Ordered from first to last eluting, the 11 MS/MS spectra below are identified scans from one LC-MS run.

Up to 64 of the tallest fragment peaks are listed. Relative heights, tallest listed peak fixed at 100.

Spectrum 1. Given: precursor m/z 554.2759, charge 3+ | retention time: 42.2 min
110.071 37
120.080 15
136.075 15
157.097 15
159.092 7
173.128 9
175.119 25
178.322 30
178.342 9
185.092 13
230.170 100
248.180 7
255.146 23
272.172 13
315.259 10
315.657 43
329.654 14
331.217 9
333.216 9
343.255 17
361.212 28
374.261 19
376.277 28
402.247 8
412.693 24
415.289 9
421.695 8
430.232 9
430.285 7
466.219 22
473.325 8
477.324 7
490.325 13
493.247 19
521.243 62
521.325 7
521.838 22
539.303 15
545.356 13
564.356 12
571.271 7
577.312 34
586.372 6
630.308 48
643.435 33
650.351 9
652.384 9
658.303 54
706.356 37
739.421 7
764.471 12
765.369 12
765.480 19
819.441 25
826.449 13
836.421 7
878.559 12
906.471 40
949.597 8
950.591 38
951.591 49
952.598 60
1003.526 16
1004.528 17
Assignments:
ion	m/z
tag ion	230.170
b2	521.243
b3	658.303
a3	630.308
y8	906.471
y6	706.356
imm(H)	110.071
y5	577.312
b1	361.212
y7	819.441
y1	175.119
b5-H2O^2	412.693
y2-NH3	255.146
a2	493.247
y9 13C	1004.528
y9	1003.526
internal PS-CO	157.097
imm(F)	120.080
b3^2	329.654
y2	272.172
internal PS	185.092
a1	333.216
b5^2	421.695
b8^2	571.271
Proposed peptide: (+229.16)-MC(+57.02)HPSIEGFTPR
Probability: 0.99
Elemental formula: C69[13C]4H114N19[15N]O20S2
Precursor mass error: -0.3 ppm
Bonds covered: 10 of 11
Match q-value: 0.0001
Organism: Homo sapiens
Residues the ladder does not order: F9-T10

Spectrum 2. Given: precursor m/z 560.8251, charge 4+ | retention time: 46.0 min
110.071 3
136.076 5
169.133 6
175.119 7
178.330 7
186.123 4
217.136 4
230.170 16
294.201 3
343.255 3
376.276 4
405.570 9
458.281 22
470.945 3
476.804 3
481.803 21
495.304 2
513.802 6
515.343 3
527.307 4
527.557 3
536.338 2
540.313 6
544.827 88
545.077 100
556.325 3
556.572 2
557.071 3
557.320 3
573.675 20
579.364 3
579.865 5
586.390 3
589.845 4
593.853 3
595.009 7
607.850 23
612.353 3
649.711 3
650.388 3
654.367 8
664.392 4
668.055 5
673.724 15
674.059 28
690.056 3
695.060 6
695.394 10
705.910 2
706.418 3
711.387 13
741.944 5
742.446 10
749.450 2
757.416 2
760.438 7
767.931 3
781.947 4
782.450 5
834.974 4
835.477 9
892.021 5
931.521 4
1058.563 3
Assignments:
ion	m/z
precursor-CH4SO^4 13C	545.077
precursor-CH4SO^4	544.827
b6^2	607.850
b2	458.281
y6-CH4SO^2	481.803
tag ion	230.170
b6^3	405.570
y10^3	595.009
y1	175.119
y6^2	513.802
imm(Y)	136.076
b7^2	664.392
b1	343.255
b4^2	476.804
precursor-H2O^4	556.325
imm(H)	110.071
y3-NH3	586.390
y4-NH3	749.450
precursor-NH3^4	556.572
Proposed peptide: (+229.16)-LDHK(+229.16)FDLM(+15.99)YAK(+229.16)R
Probability: 0.98
Elemental formula: C94[13C]12H169N22[15N]3O25S
Precursor mass error: -1.9 ppm
Bonds covered: 6 of 11
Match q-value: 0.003
Residues the ladder does not order: H3-K4, F5-D6, M8-K11

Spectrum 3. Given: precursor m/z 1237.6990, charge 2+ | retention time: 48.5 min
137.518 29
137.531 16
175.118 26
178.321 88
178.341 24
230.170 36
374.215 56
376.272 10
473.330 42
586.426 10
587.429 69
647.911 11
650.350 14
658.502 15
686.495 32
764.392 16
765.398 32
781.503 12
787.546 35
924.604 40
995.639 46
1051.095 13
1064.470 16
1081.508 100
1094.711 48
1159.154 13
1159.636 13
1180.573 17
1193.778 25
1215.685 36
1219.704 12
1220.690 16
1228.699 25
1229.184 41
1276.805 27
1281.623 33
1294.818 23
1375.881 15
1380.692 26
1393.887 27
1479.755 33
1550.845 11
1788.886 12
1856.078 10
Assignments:
ion	m/z
y9	1081.508
b1	587.429
y3	374.215
b6	1094.711
b5	995.639
precursor-NH3^2	1229.184
b4	924.604
tag ion	230.170
b3	787.546
y13	1479.755
y11	1281.623
b2	686.495
b9	1393.887
b8-H2O	1276.805
y1	175.118
y12	1380.692
precursor-H2O^2	1228.699
b7	1193.778
b8	1294.818
y10	1180.573
y9-NH3	1064.470
a2	658.502
b9-H2O	1375.881
b15^2	1051.095
b11^2	781.503
y16	1788.886
Proposed peptide: (+229.16)-K(+229.16)VTHAVVTVPAYFNDAQR
Probability: 0.99
Elemental formula: C107[13C]8H182N28[15N]2O30
Precursor mass error: -0.5 ppm
Bonds covered: 12 of 17
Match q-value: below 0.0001
Organism: Homo sapiens
Residues the ladder does not order: P10-A11, Y12-D15, A16-Q17

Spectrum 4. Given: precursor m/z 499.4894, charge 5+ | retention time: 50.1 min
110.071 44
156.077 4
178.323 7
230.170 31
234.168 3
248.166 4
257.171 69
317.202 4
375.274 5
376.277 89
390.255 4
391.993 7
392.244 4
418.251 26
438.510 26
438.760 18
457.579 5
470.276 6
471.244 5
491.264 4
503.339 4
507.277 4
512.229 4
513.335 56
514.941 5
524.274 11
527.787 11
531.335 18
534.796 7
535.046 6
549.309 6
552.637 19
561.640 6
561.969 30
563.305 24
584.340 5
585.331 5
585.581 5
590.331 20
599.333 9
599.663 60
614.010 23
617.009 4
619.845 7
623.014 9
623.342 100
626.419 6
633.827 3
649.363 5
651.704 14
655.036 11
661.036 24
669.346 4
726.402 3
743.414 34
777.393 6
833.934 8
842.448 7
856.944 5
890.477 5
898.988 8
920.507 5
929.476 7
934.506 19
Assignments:
ion	m/z
b15^3	623.342
y1	376.277
y2^2	257.171
b14^3	599.663
y2	513.335
imm(H)	110.071
b5	743.414
tag ion	230.170
b13^3	561.969
b2	418.251
b16^3	661.036
b15^2	934.506
b3	531.335
y15^3	655.036
b12^3	524.274
b13-NH3^2	833.934
b14^2	898.988
b13^2	842.448
b7	929.476
b12-NH3^2	777.393
internal REAI	470.276
y3	626.419
b14-NH3^2	890.477
b10^3	457.579
y13^3	584.340
b1	317.202
a3	503.339
a2	390.255
Proposed peptide: (+229.16)-STLPDADREREAILAIHK(+229.16)
Probability: 0.99
Elemental formula: C103[13C]8H187N29[15N]2O33
Precursor mass error: -0.4 ppm
Bonds covered: 12 of 17
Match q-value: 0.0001
Organism: Homo sapiens
Residues the ladder does not order: P4-D5, A6-D7, R8-R10, E11-A12

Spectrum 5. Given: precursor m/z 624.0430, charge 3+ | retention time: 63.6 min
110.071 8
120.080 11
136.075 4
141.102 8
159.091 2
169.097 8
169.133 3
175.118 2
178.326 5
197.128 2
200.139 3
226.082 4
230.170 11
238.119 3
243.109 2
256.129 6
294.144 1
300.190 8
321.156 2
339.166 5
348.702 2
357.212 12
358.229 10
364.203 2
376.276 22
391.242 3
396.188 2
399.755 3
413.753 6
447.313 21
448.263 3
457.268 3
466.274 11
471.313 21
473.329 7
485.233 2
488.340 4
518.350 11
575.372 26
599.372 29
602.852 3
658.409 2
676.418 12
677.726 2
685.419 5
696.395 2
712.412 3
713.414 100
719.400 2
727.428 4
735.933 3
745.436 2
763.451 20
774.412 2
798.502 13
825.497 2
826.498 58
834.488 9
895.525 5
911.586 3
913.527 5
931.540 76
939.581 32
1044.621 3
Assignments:
ion	m/z
b5	713.414
y8	931.540
b6	826.498
b7	939.581
b4	599.372
y4	575.372
y1	376.276
b3	471.313
y2	447.313
y6	763.451
a6	798.502
y5	676.418
y8^2	466.274
tag ion	230.170
y3	518.350
b2	358.229
y7	834.488
internal PA	169.097
internal PA-CO	141.102
internal PAS	256.129
a5	685.419
y8-H2O	913.527
internal PAS-H2O	238.119
y9	1044.621
a7	911.586
y8-H2O^2	457.268
y6-H2O	745.436
y5-H2O	658.409
internal QN	243.109
internal PASTGA	485.233
Proposed peptide: (+229.16)-GALQNIIPASTGAAK(+229.16)
Probability: 0.99
Elemental formula: C77[13C]8H146N20[15N]2O24
Precursor mass error: -0.9 ppm
Bonds covered: 13 of 14
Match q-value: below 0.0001
Organism: Homo sapiens
Residues the ladder does not order: G1-A2

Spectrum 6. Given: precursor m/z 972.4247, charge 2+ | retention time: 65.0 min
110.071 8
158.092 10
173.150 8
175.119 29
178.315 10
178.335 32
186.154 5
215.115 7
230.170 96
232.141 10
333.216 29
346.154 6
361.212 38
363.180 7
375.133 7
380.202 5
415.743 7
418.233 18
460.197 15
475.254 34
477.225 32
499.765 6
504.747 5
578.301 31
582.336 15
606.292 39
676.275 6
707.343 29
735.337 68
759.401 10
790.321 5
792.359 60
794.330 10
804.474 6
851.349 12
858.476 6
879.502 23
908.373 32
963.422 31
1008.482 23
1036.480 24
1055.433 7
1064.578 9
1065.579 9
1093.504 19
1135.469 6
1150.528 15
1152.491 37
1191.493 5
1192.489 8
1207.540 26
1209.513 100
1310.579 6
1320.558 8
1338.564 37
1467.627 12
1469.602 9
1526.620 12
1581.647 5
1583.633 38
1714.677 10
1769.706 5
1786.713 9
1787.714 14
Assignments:
ion	m/z
y12	1209.513
tag ion	230.170
b5	735.337
b6	792.359
b4	606.292
b1	361.212
y16	1583.633
y11	1152.491
b3	475.254
y9	908.373
y4	477.225
a4	578.301
precursor-H2O^2	963.422
a5	707.343
y1	175.119
a1	333.216
b11	1207.540
b8	1036.480
a8	1008.482
b9	1093.504
b2	418.233
y4-NH3	460.197
b10	1150.528
b13	1467.627
y8	851.349
y15	1526.620
y2	232.141
y1-NH3	158.092
y7	794.330
y14	1469.602
y12-NH3	1192.489
b12-H2O	1320.558
y2-NH3	215.115
y3	363.180
y10	1055.433
internal MEN	375.133
y3-NH3	346.154
y11-NH3	1135.469
y12-H2O	1191.493
Proposed peptide: (+229.16)-MGGMEGPFGGGMENMGR
Probability: 0.99
Elemental formula: C76[13C]4H127N22[15N]O25S4
Precursor mass error: -0.6 ppm
Bonds covered: 15 of 16
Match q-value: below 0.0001
Organism: Homo sapiens
Residues the ladder does not order: M12-E13

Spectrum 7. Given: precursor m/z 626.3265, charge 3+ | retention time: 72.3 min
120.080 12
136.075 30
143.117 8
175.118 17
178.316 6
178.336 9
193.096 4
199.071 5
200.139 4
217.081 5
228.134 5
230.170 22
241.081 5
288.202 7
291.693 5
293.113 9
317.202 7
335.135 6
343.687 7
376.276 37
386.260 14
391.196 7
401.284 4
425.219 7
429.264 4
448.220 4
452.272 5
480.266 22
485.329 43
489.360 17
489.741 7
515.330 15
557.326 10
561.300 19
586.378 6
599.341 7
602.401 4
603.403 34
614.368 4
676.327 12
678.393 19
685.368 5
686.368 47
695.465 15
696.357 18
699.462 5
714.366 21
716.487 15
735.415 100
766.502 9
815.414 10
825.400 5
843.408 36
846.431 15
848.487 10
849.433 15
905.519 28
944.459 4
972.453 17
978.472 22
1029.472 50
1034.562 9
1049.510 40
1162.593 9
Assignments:
ion	m/z
y6	735.415
b7	1029.472
b5	843.408
imm(Y)	136.075
y8	905.519
b2	480.266
tag ion	230.170
b4	714.366
y5	678.393
b4-H2O	696.357
y1	175.118
b6	972.453
y4	515.330
imm(F)	120.080
a5	815.414
y9	1034.562
internal YNI	391.196
b1	317.202
y2	288.202
a3	599.341
internal GYN	335.135
a2	452.272
internal NI	228.134
internal SE-H2O	199.071
b5-H2O	825.400
internal SE	217.081
a6	944.459
internal IGYN	448.220
y3	401.284
internal NI-CO	200.139
Proposed peptide: (+229.16)-SYFSEEGIGYNIIR
Probability: 0.99
Elemental formula: C83[13C]4H130N19[15N]O26
Precursor mass error: +0.4 ppm
Bonds covered: 12 of 13
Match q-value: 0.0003
Organism: Homo sapiens
Residues the ladder does not order: F3-S4
Likely co-fragmented peptide: (+229.16)-QAQEYEALLNIK(+229.16) [z=3] - y1 376.276, b2 429.264, y2 489.360, b3 557.326, y3 603.403, b4 686.368, y4 716.487, b5 849.433, b6 978.472, b7 1049.510, b8 1162.593

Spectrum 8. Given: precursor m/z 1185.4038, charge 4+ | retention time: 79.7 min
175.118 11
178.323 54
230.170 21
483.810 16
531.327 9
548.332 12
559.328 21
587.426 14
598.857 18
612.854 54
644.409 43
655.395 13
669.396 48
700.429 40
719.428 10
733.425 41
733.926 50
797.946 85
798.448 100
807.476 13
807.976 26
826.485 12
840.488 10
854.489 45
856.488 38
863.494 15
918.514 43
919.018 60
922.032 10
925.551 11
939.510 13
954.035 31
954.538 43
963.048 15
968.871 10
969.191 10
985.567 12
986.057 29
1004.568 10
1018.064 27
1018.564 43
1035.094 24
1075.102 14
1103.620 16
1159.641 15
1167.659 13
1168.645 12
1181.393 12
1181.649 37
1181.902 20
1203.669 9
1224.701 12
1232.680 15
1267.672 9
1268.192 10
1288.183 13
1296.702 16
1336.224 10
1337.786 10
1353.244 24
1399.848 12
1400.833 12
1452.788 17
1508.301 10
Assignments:
ion	m/z
b9^2 13C	798.448
b9^2	797.946
b11^2 13C	919.018
b6^2	612.854
b8^2 13C	733.926
b7^2	669.396
b10^2	854.489
y6	644.409
b11^2	918.514
b12^2 13C	954.538
b13^2 13C	1018.564
b8^2	733.425
y11^2	700.429
y8	856.488
b12^2	954.035
b13^2	1018.064
y17^2	1035.094
tag ion	230.170
y18^2	1103.620
b4^2	483.810
b1	587.426
y19^2	1167.659
y13^2	807.476
y11	1399.848
y16^2	985.567
b6	1224.701
b5^2	548.332
y1	175.118
b7	1337.786
y5	531.327
Proposed peptide: (+229.16)-K(+229.16)LHEEEIQELQAQIQEQHVQIDVDVSK(+229.16)PDLTAALR
Probability: 0.99
Elemental formula: C199[13C]12H348N53[15N]3O66
Precursor mass error: -1.0 ppm
Bonds covered: 21 of 34
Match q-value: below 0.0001
Organism: Homo sapiens
Residues the ladder does not order: L2-E4, I14-E16, Q20-D22, V23-D24, V25-K27, P28-D29, T31-L34

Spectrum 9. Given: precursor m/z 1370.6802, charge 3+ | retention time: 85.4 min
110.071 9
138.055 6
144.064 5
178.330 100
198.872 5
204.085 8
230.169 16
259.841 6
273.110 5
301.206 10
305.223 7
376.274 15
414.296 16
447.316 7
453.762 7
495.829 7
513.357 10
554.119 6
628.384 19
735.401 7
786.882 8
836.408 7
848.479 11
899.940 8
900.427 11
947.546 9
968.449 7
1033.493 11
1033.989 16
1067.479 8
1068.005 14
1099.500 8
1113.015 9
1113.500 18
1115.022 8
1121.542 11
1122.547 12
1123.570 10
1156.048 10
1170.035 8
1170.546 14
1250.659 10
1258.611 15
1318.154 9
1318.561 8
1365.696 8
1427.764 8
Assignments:
ion	m/z
b4	628.384
tag ion	230.169
b2	414.296
b9	1258.611
y1	376.274
b8 13C	1122.547
y5	848.479
b8	1121.542
y9	1250.659
b1	301.206
b3	513.357
b17^2	1113.015
y6	947.546
imm(H)	110.071
b14^2	899.940
b15^2	968.449
y4	735.401
y2	447.316
Proposed peptide: (+229.16)-AIVDC(+57.02)GFEHPSEVQHEC(+57.02)IPQAILGMDVLC(+57.02)QAK(+229.16)
Probability: 0.90
Elemental formula: C172[13C]8H287N45[15N]2O54S4
Precursor mass error: -1.5 ppm
Bonds covered: 15 of 31
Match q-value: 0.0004
Residues the ladder does not order: C5-E8, P10-Q14, E16-C17, I18-L23, G24-D26, C29-Q30

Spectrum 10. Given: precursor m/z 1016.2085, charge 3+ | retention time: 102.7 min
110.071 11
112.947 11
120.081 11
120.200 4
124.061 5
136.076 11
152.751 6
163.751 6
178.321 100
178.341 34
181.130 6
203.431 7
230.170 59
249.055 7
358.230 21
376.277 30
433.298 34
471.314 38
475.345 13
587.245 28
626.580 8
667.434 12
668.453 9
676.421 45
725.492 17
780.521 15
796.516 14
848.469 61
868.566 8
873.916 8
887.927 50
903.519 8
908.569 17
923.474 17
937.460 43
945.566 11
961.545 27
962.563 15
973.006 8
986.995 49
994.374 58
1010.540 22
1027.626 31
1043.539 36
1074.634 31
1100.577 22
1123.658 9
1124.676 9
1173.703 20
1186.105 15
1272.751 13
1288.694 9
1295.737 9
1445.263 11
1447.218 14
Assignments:
ion	m/z
y7	848.469
tag ion	230.170
b8	994.374
b12^2	887.927
b14^2	986.995
y5	676.421
b13^2	937.460
b15^2	1043.539
y2	433.298
y9	1074.634
y1	376.277
b5	587.245
y8	961.545
precursor-NH3^3	1010.540
y10	1173.703
b18^2	1186.105
imm(Y)	136.076
imm(F)	120.081
Proposed peptide: (+42.01)-GTRDDEYDYLFK(+229.16)VVLIGDSGVGK(+229.16)
Probability: 0.90
Elemental formula: C132[13C]8H218N30[15N]2O43
Precursor mass error: -0.9 ppm
Bonds covered: 10 of 22
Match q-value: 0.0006
Residues the ladder does not order: G1-D5, E6-D8, Y9-K12, G17-D18, S19-V21

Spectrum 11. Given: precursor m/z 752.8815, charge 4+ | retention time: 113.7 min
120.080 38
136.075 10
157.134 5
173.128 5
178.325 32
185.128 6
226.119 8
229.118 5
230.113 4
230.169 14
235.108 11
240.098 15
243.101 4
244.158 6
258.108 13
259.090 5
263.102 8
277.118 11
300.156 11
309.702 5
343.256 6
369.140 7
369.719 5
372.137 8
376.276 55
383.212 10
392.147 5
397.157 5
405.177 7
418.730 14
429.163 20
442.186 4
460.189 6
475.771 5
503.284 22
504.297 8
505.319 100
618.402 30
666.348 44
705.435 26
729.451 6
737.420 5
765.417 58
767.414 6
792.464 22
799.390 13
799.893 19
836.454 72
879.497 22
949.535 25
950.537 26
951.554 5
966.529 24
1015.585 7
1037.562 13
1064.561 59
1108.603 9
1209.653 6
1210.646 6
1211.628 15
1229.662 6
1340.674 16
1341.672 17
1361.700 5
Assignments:
ion	m/z
y2	505.319
b5	836.454
b7	1064.561
b4	765.417
y1	376.276
b3	666.348
imm(F)	120.080
y3	618.402
b6 13C	950.537
y4	705.435
b6	949.535
y7	966.529
y5	792.464
y6	879.497
b2	503.284
b9 13C	1341.672
b9	1340.674
internal EQ-H2O	240.098
b8	1211.628
tag ion	230.169
internal EQ	258.108
y8	1037.562
internal FE	277.118
internal ALD	300.156
internal DF-CO	235.108
imm(Y)	136.075
y9	1108.603
internal DF	263.102
internal FEQ	405.177
y10 13C	1210.646
y2-H2O^2	244.158
internal AL	185.128
y10	1209.653
internal QEMA	460.189
b1	343.256
a4	737.420
internal DFE	392.147
internal LD	229.118
internal AL-CO	157.134
y3^2	309.702
internal AAS	230.113
Proposed peptide: (+229.16)-LC(+57.02)YVALDFEQEMATAASSSSLEK(+229.16)
Probability: 0.99
Elemental formula: C125[13C]8H212N28[15N]2O44S2
Precursor mass error: +1.5 ppm
Bonds covered: 19 of 22
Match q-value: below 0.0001
Residues the ladder does not order: Q10-A13

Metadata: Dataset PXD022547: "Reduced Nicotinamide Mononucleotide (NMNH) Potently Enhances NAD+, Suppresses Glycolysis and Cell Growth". Biological source: Homo sapiens. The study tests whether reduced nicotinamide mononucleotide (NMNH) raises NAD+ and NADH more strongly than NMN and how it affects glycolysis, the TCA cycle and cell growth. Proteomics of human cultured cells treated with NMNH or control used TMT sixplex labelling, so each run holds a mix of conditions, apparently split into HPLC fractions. Conditions of this sample: material: cultured cells. The proteins were cleaved with trypsin. Run on Orbitrap Fusion Lumos, fragmented with HCD.